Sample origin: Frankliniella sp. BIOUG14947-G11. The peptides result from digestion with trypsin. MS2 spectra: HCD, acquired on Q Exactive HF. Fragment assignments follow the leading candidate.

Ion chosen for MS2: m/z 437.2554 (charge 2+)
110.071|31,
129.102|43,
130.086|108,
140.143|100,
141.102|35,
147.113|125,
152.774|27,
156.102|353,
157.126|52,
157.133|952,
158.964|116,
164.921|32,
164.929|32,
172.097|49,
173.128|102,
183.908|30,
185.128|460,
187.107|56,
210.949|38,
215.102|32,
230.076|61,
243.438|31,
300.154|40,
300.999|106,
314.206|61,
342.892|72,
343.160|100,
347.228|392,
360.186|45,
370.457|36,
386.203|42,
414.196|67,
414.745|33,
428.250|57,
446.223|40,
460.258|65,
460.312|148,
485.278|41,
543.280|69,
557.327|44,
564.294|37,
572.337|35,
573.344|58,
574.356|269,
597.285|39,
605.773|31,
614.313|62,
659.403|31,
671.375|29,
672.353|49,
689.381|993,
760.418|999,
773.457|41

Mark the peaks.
{"y1 +K": 147.113, "y2 +K[Lactyl]": 347.228, "y3 +L": 460.312, "y4 +N": 574.356, "y5 +D": 689.381, "y6 +A": 760.418, "b2 +LA": 185.128, "b3 +D": 300.154, "b4 +N": 414.196, "y1-H2O": 129.102, "y1-NH3": 130.086, "y4-NH3": 557.327, "y5-H2O": 671.375, "y5-NH3": 672.353, "a2": 157.133, "a4": 386.203, "precursor-H2O^2": 428.250, "int. DN": 230.076, "int. LK[Lactyl]": 314.206, "int. DNL": 343.160, "int. DNLK[Lactyl]": 543.280}

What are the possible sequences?
LADNLK[Lactyl]K (0.90)

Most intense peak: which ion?
The peak at m/z 760.418 is the ion y6, which here means the last 6 residues (ADNLKK), charge 1+.